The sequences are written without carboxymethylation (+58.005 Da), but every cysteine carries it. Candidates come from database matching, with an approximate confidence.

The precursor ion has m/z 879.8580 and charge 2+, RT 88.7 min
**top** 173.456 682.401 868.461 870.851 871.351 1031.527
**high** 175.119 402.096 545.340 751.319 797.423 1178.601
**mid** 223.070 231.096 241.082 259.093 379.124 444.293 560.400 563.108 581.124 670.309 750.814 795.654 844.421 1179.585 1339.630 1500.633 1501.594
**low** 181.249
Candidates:
  EECCFYADHTGLVR 75%
  EECCFYADHTGIVR 25%
The I/L forms fit the peaks equally well.
Assigned peaks (top candidate): 175.12 y1; 231.10 a2; 241.08 b2-18; 259.09 b2; 402.10 b3-18; 444.29 y4; 545.34 y5; 563.11 b4-18; 581.12 b4; 670.31 y11^2+; 682.40 y6; 750.81 y12^2+; 797.42 y7; 868.46 y8; 870.85 parent-18^2+; 871.35 parent-17^2+; 1031.53 y9; 1178.60 y10; 1339.63 y11; 1500.63 y12

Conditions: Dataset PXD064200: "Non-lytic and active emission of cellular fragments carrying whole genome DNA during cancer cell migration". Derived from Mus musculus. The study characterises large non-lytic cellular fragments, termed motile vesicles (MoVes), released by migrating cancer cells, and asks whether they carry genomic DNA and distinct proteins. Vesicle proteins isolated from the conditioned medium of mouse 4T1 breast cancer cells were profiled by LC-MS/MS. Only one run is deposited here, so no comparisons are supported. Enzyme: trypsin. Tandem mass spectra were obtained on Orbitrap Fusion.